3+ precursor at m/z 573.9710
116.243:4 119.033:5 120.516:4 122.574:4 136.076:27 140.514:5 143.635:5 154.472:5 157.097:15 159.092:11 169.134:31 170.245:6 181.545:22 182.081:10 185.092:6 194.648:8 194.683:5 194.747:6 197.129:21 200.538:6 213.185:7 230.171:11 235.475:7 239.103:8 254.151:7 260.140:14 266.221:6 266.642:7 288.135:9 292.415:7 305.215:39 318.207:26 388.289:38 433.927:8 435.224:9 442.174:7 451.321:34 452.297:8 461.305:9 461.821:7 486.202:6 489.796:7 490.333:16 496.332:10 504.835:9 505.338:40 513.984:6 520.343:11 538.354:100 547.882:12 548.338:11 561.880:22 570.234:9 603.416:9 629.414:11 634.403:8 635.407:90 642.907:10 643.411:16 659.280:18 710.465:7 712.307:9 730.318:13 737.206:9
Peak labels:
451.321  y1
538.354  y2
635.407  y3
318.207  y3++
288.135  b2
659.280  b7
730.318  b8
520.343  y2-H2O
442.174  b4-H2O
570.234  b6-H2O
712.307  b8-H2O
260.140  a2
159.092  imm(W)
305.215  whole tag
Peptide call: TWGDAGAAAGGGIPSK[+304.2071] (confidence 0.90)
Modifications: a TMTpro tag on K16 | Mass error: -0.0 ppm | Bond coverage: 6 of 15 | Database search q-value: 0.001 | Protein match: cAMP-dependent protein kinase type II-beta regulatory subunit (Prkar2b, P31324) | Location: 57-72

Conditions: Sample species: Mus musculus. Conditions of this sample: strain: Ts65Dn x B6C3F1 offspring; material: cerebral cortex synaptic fraction; extract: Triton-insoluble synaptic fraction. Proteolysis was carried out with trypsin. Note that the instrument was Orbitrap Fusion.